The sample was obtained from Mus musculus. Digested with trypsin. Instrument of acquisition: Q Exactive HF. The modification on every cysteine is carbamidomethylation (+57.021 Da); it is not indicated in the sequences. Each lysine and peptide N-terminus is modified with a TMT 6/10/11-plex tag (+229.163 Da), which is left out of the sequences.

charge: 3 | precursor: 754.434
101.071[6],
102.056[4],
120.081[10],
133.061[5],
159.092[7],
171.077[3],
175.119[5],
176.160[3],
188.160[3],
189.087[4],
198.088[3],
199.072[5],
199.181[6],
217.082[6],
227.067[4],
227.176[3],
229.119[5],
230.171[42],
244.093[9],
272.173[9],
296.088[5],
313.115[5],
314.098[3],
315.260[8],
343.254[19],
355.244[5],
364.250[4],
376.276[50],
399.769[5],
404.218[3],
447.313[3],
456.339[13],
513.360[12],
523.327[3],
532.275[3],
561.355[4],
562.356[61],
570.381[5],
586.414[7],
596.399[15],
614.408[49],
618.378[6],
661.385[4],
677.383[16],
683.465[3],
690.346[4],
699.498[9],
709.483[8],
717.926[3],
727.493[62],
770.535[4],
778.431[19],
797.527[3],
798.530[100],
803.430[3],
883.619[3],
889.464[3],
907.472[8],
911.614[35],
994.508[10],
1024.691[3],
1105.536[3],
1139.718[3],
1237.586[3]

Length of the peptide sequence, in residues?
Its length is 16 residues.

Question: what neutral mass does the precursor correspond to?
M = (m/z − 1.00728) × 3 = 2260.280 Da.

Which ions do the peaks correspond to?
{"376.276": "y_1 +K", "562.356": "y_2 +W", "677.383": "y_3 +D", "778.431": "y_4 +T", "907.472": "y_5 +E", "994.508": "y_6 +S", "1237.586": "y_8 +DQ", "343.254": "b_1 +I", "456.339": "b_2 +L", "513.360": "b_3 +G", "614.408": "b_4 +T", "727.493": "b_5 +L", "798.530": "b_6 +A", "911.614": "b_7 +L", "1024.691": "b_8 +I", "1139.718": "b_9 +D", "889.464": "y_5-H2O", "1105.536": "y_7-NH3", "596.399": "b_4-H2O", "709.483": "b_5-H2O", "315.260": "a_1", "586.414": "a_4", "699.498": "a_5", "770.535": "a_6", "883.619": "a_7", "189.087": "int. SE-CO", "199.072": "int. SE-H2O", "199.181": "int. LI-CO", "217.082": "int. SE", "227.176": "int. LI", "229.119": "int. ID", "244.093": "int. DQ", "101.071": "imm. Q", "102.056": "imm. E", "159.092": "imm. W", "230.171": "intact tag"}

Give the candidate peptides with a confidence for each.
ILGTLALIDQSETDWK
Match confidence: confident, 99%

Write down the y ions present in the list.
y1, y2, y3, y4, y5, y6 and y8.

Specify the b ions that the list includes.
b1, b2, b3, b4, b5, b6, b7, b8 and b9.

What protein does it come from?
Inorganic pyrophosphatase 2, mitochondrial (Ppa2, Q91VM9), residues 183 to 198.